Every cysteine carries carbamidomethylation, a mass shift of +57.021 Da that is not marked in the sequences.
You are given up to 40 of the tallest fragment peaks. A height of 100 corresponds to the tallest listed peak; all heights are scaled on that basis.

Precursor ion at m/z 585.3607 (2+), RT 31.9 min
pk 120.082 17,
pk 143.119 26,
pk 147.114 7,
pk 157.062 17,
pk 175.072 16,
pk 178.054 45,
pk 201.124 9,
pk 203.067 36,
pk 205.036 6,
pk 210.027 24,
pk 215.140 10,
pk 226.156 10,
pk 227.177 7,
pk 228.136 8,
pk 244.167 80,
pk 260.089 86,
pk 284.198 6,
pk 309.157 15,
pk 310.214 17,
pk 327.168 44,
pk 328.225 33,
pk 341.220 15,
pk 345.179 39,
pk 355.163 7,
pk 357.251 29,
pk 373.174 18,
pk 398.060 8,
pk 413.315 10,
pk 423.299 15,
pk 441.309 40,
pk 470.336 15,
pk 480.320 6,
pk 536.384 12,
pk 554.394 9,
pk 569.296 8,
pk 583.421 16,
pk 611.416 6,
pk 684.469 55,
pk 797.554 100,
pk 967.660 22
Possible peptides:
* SDGILTIILPK | 99%
Modifications: none | Molecular formula: C54H96N12O16 | Explained intensity: 69% | Backbone bonds with an ion: 9 of 10 | Protein: Putative small heat shock protein (hsp, Q1PVQ3) | Precursor neutral mass: 1168.707 Da
Peak assignments:
y1	147.114
a2	175.072
b2	203.067
internal-LT	215.140
y2-H2O	226.156
internal-IL	227.177
y2	244.167
b3	260.089
internal-GIL	284.198
internal-ILT-H2O	310.214
internal-ILT	328.225
a4	345.179
b4-H2O	355.163
y3	357.251
b4	373.174
internal-ILTI	441.309
y4	470.336
b6-H2O	569.296
y5	583.421
y6	684.469
y7	797.554
y9	967.660

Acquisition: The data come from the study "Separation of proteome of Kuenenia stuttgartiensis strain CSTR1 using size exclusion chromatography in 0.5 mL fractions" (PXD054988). The origin of the sample is Candidatus Kuenenia stuttgartensis. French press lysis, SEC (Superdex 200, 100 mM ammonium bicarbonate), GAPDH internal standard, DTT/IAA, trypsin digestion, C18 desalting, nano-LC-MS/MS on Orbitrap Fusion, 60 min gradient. Conditions of this sample: run type: fraction series; strain: CSTR1; material: cell extract; extract: size exclusion fraction F3 (0.5 mL); fraction: F3. Digest: trypsin. How were the spectra acquired? On Orbitrap Fusion, using HCD.